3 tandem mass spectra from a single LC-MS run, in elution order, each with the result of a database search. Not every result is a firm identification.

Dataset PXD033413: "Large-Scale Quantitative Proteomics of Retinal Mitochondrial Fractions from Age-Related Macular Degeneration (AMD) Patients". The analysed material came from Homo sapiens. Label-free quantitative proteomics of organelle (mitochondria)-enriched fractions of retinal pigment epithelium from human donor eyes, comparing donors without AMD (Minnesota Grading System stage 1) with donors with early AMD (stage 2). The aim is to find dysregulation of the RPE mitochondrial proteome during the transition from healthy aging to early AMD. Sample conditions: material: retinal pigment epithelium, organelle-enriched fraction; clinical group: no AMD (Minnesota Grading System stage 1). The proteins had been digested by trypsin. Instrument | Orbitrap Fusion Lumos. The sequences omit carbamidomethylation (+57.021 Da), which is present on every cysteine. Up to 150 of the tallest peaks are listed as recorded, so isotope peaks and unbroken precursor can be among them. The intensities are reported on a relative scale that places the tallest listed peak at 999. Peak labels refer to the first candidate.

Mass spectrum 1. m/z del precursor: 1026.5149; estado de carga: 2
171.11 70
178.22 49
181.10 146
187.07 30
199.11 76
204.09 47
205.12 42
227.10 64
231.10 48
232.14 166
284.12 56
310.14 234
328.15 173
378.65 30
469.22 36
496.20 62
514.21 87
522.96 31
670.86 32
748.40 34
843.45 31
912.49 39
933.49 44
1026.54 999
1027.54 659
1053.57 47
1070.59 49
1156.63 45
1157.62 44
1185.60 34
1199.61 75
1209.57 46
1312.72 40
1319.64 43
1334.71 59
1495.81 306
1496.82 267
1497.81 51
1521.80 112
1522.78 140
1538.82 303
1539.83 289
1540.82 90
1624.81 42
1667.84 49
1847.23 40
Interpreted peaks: nothing assigned
Top candidate: unidentified

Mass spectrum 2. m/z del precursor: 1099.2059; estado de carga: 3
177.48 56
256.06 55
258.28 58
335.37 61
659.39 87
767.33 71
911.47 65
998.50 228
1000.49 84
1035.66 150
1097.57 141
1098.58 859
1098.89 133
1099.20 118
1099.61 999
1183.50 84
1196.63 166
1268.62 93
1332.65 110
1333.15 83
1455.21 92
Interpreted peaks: {"659.39": "y5", "911.47": "y7 +HD", "998.50": "y8 +S", "1097.57": "y9 +V", "1196.63": "y10 +V", "1332.65": "y22++", "1098.58": "y9 iso1", "1333.15": "y22++ iso1"}
Top candidate: IGTDMLELDCHITKDEQVVVSHDENLKR via the M+1 peak
Certainty: tentative

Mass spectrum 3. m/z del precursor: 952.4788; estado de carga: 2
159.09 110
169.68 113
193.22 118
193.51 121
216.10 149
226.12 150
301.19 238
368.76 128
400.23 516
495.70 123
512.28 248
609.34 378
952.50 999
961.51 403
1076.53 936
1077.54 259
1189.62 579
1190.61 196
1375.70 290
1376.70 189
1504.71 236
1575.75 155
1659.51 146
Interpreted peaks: {"400.23": "y3 +PQR", "961.51": "y8", "1076.53": "y9 +N[Deamidated]", "1189.62": "y10 +L", "1375.70": "y11 +W", "1575.75": "y13 +AE", "216.10": "b3 +TGG", "1504.71": "b14", "226.12": "PQ internal", "159.09": "imm. W", "1077.54": "y9 iso1", "1376.70": "y11 iso1"}
Top candidate: TGGIAEWLN[Deamidated]GLEYVPQR
Certainty: fairly confident
Mods: deamidation on N9; Mass error: -2.4 ppm; Bonds covered: 7 of 16; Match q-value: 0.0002